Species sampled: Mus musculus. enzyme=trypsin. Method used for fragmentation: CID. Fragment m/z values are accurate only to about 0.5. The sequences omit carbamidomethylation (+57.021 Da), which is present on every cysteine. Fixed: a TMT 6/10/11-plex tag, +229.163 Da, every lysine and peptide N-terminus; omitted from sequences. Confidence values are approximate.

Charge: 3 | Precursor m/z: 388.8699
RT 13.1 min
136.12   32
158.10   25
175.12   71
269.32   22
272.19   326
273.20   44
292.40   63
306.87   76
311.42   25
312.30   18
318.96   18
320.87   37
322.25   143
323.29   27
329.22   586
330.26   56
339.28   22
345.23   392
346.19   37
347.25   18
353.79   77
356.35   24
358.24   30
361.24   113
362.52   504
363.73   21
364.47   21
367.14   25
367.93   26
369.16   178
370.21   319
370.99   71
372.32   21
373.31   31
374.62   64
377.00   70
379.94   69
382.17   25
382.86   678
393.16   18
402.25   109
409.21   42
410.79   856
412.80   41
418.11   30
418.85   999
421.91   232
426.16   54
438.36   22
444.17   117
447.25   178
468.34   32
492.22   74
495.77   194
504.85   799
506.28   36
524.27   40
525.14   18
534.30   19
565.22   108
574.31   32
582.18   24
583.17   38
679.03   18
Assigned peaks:
175.12 y1
272.19 y2
329.22 y3
444.17 y4
382.17 y6++
410.79 y7++
345.23 b1
402.25 b2
565.22 b3
361.24 b4++
418.85 b5++
447.25 b6++
495.77 b7++
158.10 y1-NH3
136.12 immonium Y
Matches: {"DGYRDGPR": "99%"}
Modifications: only the fixed ones | Chemical formula: C46[13C]4H78N15[15N]O16 | Calculated monoisotopic mass: 1163.5886 Da | Matched intensity: 48% | Protein match: Eukaryotic translation initiation factor 4B (Eif4b, Q8BGD9) | Location: 239-246 | Protein's organism: Mus musculus | Observed mass: 1163.588 Da | Residues the ladder does not order: none